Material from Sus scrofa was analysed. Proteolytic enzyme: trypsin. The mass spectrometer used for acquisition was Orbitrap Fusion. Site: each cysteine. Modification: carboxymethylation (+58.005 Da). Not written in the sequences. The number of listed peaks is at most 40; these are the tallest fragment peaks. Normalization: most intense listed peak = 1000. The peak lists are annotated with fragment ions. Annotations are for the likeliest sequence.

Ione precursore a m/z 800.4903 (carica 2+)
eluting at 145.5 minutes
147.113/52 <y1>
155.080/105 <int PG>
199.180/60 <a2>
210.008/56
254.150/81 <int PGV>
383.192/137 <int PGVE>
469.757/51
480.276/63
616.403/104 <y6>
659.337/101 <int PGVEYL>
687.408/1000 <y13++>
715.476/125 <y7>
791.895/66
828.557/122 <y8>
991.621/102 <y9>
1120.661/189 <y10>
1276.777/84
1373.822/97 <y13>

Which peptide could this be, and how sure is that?
LLPGVEYLVSVIAVK
Confidence: firm

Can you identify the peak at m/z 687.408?
The peak at m/z 687.408 belongs to y13++, i.e. the last 13 residues (PGVEYLVSVIAVK), charge 2+.